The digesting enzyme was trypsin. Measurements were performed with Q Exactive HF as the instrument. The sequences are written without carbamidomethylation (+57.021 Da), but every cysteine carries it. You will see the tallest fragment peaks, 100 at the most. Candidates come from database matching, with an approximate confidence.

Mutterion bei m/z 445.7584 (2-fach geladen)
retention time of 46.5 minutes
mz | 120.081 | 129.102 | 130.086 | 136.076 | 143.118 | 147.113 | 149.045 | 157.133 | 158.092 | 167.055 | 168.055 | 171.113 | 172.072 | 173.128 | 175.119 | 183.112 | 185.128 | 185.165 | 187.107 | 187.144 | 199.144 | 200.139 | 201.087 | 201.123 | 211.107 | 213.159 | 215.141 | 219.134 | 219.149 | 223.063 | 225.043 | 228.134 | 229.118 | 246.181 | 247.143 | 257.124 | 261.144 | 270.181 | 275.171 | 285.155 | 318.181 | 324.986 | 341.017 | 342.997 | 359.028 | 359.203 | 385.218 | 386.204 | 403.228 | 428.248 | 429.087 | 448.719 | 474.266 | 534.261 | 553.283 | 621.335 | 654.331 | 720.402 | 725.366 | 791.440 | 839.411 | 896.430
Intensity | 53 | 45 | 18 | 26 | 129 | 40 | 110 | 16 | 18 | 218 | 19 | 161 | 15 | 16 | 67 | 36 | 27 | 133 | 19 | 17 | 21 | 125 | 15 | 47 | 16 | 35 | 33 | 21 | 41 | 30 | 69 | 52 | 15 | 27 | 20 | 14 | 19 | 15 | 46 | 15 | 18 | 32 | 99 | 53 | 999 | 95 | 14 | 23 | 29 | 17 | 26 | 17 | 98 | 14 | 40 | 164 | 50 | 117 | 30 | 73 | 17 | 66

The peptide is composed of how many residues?
Number of residues: 9.

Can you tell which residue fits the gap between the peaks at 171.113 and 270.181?
The distance between the peaks is 99.068, which fits the residue mass of valine (V), 99.068.

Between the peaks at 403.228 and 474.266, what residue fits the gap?
A residue mass of 71.037, that of alanine (A), matches the observed gap of 71.038.

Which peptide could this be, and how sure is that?
VAVFAQGAK
P(correct): 99%
Alternatives: none close

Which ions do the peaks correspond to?
- 120.081: imm(F)
- 129.102: y1-H2O
- 130.086: y1-NH3
- 143.118: a2
- 147.113: y1
- 171.113: b2
- 200.139: y2-H2O
- 201.123: y2-NH3
- 257.124: internal AQG
- 270.181: b3
- 275.171: y3
- 318.181: internal AVF
- 385.218: y4-H2O
- 386.204: y4-NH3
- 403.228: y4
- 474.266: y5
- 621.335: y6
- 720.402: y7
- 791.440: y8
Looks chimeric with: LVNLGNATGHPSR, 3+, precursor 445.91. Ions: y1 175.119, b2 213.159, y3 359.203, y5 553.283, y6 654.331, y7 725.366, y8 839.411, y9 896.430